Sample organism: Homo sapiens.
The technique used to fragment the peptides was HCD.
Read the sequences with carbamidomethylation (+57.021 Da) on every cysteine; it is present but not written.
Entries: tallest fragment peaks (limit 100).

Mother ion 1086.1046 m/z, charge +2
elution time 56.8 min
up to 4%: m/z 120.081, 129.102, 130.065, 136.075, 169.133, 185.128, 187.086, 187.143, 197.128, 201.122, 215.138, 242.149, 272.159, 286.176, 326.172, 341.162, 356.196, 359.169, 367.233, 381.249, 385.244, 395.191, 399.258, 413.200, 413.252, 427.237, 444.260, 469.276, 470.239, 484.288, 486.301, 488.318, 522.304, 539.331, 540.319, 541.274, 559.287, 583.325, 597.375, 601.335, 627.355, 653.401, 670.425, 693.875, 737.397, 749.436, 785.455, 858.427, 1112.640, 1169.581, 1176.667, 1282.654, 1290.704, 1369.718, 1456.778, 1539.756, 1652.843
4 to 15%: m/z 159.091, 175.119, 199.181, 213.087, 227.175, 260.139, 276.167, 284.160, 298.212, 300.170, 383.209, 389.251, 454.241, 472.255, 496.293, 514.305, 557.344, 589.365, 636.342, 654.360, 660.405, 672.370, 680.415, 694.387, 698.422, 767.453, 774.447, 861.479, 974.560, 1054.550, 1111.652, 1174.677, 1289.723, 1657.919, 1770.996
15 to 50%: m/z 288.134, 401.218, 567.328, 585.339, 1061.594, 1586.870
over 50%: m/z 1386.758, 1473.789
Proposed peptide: TWLLALSPDLSLSNATVLTR (confident, 99%)
Bond coverage: 17 of 19; Species: Homo sapiens; Neutral mass: 2170.195 Da; Residues whose order the peaks leave open: T1-W2, P8-D9
Fragment annotation: 1386.76 -> y13+ | 1473.79 -> y14+ | 288.13 -> b2+ | 401.22 -> b3+ | 567.33 -> b5-H2O+ | 1586.87 -> y15+ | 585.34 -> b5+ | 1061.59 -> y10+ | 1174.68 -> y11+ | 861.48 -> y8+ | 1657.92 -> y16+ | 680.42 -> b6-H2O+ | 260.14 -> a2+ | 389.25 -> y3+ | 974.56 -> y9+ | 514.31 -> b4+ | 557.34 -> a5+ | 175.12 -> y1+ | 774.45 -> y7+ | 298.21 -> int(LLA) | 589.37 -> y5+ | 159.09 -> imm. W | 698.42 -> b6+ | 300.17 -> int(WL) | 227.18 -> int(LL) | 383.21 -> b3-H2O+ | 496.29 -> b4-H2O+ | 660.41 -> y6+ | 213.09 -> int(PD) | 1771.00 -> y17+ | 276.17 -> y2+ | 199.18 -> int(LL-CO) | 488.32 -> y4+ | 197.13 -> int(LT-H2O) | 670.43 -> a6+ | 785.46 -> b7+ | 385.24 -> int(LALS) | 185.13 -> int(LA) | 413.25 -> int(WLL) | 484.29 -> int(WLLA) | 326.17 -> int(PDL) | 693.88 -> y13++ | 1369.72 -> y13-NH3+ | 215.14 -> int(LT) | 187.14 -> int(LT-CO) | 737.40 -> y14++ | 201.12 -> int(LS) | 413.20 -> int(LSPD) | 272.16 -> int(ALS)